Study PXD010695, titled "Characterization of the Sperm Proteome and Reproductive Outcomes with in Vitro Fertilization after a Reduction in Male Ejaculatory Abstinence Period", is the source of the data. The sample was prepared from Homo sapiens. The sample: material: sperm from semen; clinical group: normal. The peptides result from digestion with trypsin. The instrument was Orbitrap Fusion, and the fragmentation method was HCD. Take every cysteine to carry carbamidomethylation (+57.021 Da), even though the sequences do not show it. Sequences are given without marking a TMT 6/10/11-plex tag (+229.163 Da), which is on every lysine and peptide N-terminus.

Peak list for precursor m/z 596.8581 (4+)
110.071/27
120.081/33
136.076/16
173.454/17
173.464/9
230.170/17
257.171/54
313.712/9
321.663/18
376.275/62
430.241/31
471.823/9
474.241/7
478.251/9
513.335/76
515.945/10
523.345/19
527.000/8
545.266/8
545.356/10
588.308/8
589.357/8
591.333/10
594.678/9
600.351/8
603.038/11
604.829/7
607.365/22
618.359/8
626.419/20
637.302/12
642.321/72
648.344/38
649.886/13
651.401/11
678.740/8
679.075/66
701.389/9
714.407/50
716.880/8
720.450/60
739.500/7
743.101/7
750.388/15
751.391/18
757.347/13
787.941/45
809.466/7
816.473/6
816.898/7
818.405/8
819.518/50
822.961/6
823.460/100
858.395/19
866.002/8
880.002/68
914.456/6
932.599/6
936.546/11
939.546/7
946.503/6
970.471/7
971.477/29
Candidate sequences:
#1 VTSIADRLNVEFALIHK (0.99)
Modifications: only the fixed ones | Elemental formula: C103[13C]8H184N26[15N]2O29 | Mass error: +1.7 ppm | Intensity explained: 45% | Backbone bonds with an ion: 9 of 16 | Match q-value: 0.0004 | Organism: Homo sapiens | Observed mass: 2383.403 Da
Peak identities: 823.460 is b13++, 513.335 is y2, 880.002 is b14++, 376.275 is y1, 257.171 is y2++, 714.407 is b11++, 787.941 is b12++, 120.081 is immonium F, 110.071 is immonium H, 626.419 is y3, 230.170 is tag ion, 649.886 is b10++, 936.546 is b15++, 313.712 is y3++, 600.351 is b9++, 739.500 is y4, 816.473 is b6